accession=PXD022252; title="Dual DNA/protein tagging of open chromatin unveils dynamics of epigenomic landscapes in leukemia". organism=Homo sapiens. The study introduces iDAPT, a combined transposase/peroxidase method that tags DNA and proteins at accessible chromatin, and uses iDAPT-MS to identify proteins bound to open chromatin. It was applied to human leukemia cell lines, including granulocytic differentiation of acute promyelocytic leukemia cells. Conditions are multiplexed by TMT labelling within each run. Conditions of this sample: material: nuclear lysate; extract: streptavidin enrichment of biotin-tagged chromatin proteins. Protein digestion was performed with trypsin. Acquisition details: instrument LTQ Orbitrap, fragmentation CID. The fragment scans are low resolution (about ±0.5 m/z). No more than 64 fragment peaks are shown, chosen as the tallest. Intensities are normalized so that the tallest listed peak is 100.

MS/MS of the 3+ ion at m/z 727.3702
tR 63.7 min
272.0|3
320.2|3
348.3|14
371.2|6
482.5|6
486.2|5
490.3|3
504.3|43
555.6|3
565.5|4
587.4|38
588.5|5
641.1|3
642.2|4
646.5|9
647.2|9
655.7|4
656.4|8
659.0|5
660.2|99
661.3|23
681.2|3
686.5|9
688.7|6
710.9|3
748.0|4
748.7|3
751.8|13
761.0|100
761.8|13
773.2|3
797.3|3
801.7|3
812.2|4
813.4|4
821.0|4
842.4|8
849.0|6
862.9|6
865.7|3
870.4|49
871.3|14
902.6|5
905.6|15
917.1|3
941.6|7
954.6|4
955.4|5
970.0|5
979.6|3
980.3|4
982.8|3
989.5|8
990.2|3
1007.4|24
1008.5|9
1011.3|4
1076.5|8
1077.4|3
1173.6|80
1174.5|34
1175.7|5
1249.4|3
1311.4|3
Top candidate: [TMT6plex]-EWDPLHPSSTDMALVPR
Conf.: very high, 99%
Theoretical neutral mass: 2179.0935 Da
Mass error: -2.2 ppm
Share of listed intensity explained: 75%
Backbone bonds with an ion: 8 of 16
Source protein: Holliday junction recognition protein (HJURP, Q8NCD3)
Protein's organism: Homo sapiens
Peak identities: 371.2 [y3], 686.5 [y6], 989.5 [y9], 1076.5 [y10], 1173.6 [y11], 587.4 [y11^2+], 761.0 [y14^2+], 660.2 [b3], 870.4 [b5], 1007.4 [b6], 504.3 [b6^2+], 748.0 [b11^2+], 849.0 [b13^2+], 905.6 [b14^2+], 751.8 [y14-18^2+], 842.4 [a5], 661.3 [b3 isotope], 871.3 [b5 isotope], 1008.5 [b6 isotope], 1077.4 [y10 isotope], 1174.5 [y11 isotope]